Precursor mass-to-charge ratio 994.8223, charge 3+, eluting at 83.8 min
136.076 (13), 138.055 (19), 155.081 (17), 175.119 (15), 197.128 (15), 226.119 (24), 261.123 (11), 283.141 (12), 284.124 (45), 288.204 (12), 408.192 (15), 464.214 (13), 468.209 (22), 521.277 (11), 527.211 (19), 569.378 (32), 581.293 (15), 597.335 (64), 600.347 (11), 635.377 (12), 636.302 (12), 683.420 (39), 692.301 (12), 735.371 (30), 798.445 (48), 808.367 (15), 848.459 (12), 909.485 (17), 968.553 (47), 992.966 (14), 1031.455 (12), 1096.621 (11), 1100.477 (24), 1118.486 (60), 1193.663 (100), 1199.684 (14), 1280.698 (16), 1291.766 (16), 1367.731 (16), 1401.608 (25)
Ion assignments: int. PG = 155.081 | y1 = 175.119 | int. PQ = 226.119 | int. PQG = 283.141 | int. PGE = 284.124 | y2 = 288.204 | b5 = 464.214 | y5 = 569.378 | y11++ = 597.335 | y6 = 683.420 | b14-H2O++ = 692.301 | y7 = 798.445 | b16++ = 808.367 | y9 = 968.553 | b10 = 1031.455 | y10 = 1096.621 | b11-H2O = 1100.477 | b11 = 1118.486 | y11 = 1193.663 | y12 = 1280.698 | y13 = 1367.731 | b14 = 1401.608
Peptide: (-17.03)-QPPGTQQSHSSPGEITSSPQGLDNPALLR [high]
Mods: cyclisation to pyroglutamate on the N-terminus
Formula: C126H200N38O46
Error: -0.9 ppm
Share of listed intensity explained: 70%
Backbone bonds with an ion: 14 of 28
Protein match: Protein DDI1 homolog 2 (DDI2, Q5TDH0)
Residues: 111-139
Organism: Homo sapiens
Order not shown by the fragments: Q1-T5, Q6-S10, P12-E14, I15-T16, G21-L22, P25-L27

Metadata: Organism of origin: Homo sapiens. Conditions of this sample: strain: SH-SY5Y; material: cells; genotype: tetracycline-inducible TrkA expression, induced; treatment: NGF, unstimulated control (SILAC mix); method: Q Exactive, triple SILAC labelling; extract: whole proteome, fractionated; silac time points: 0, 24, 48 h; fraction: F7. Proteolytic enzyme: trypsin. Fragmentation type: HCD.